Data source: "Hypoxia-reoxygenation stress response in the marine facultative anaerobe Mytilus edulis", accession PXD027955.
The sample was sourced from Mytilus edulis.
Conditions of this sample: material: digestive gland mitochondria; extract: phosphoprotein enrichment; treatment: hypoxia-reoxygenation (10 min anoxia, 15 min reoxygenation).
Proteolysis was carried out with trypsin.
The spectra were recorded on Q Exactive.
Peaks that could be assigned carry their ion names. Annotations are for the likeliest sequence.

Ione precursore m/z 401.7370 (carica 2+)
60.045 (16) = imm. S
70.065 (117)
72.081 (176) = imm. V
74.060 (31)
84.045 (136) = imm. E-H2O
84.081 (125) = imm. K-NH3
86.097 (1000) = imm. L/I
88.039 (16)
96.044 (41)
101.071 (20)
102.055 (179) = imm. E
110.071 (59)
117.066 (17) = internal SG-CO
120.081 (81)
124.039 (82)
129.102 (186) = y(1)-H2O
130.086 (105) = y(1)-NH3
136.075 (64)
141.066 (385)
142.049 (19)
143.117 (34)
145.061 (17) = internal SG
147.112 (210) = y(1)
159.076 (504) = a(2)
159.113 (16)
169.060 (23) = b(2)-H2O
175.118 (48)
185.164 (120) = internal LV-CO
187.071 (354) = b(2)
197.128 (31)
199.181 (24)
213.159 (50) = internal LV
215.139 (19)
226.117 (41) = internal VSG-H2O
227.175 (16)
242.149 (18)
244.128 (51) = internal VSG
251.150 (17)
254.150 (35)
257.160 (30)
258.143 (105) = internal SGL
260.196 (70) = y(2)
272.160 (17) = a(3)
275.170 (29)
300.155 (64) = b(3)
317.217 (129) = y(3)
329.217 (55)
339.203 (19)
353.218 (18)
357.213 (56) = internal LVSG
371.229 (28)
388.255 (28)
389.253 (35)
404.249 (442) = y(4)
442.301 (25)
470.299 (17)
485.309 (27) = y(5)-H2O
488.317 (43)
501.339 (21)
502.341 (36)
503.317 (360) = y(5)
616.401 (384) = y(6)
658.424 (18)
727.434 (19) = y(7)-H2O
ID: GELVSGLK, probability 99%
Mods: none
Chemical formula: C35H63N9O12
Calculated monoisotopic mass: 801.4596 Da
Error: -0.2 ppm
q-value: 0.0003
Protein match: ARHGDI (MEDL_63988, A0A8S3VBZ6)
Location: 152-159
Organism: Mytilus edulis
Residues whose order the peaks leave open: G1-E2